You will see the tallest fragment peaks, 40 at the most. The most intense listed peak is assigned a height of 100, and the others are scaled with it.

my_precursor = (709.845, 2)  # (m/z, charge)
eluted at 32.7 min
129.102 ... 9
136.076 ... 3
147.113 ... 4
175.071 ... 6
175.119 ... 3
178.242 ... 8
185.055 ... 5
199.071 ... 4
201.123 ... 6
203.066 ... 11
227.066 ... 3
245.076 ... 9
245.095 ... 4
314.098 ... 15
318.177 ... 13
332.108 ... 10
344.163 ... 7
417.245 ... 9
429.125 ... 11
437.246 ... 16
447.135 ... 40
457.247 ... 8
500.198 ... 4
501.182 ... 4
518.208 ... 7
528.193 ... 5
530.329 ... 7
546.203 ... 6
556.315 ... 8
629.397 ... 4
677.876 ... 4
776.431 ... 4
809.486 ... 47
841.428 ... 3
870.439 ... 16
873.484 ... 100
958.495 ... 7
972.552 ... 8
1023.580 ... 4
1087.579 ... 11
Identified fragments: 129.102 -> y1-18, 147.113 -> y1, 175.071 -> a2, 185.055 -> b2-18, 203.066 -> b2, 227.066 -> int. ED-18, 245.076 -> int. ED, 245.095 -> int. PM(ox), 314.098 -> b3-18, 318.177 -> y3, 332.108 -> b3, 344.163 -> int. VPM(ox), 417.245 -> y4, 429.125 -> b4-18, 437.246 -> y8^2+, 447.135 -> b4, 457.247 -> int. PM(ox)VL, 518.208 -> a5, 528.193 -> b5-18, 530.329 -> y5, 546.203 -> b5, 556.315 -> int. PM(ox)VLV, 629.397 -> y6, 776.431 -> y7, 809.486 -> y8-64, 873.484 -> y8, 972.552 -> y9, 1023.580 -> y10-64, 1087.579 -> y10
Hits:
1. DSEDVPM(ox)VLVGNK (99%)
Modified residues: oxidation on M7
Chemical formula: C59H99N15O23S
Share of listed intensity explained: 86%
Bonds covered: 10 of 12
Order taken from the database: D1-S2, G11-N12

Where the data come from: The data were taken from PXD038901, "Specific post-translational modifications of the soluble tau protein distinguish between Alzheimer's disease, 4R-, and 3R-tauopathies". Sample organism: Homo sapiens. Enzyme: trypsin. Mass spectrometer: Orbitrap Fusion Lumos. Fragmentation method: HCD.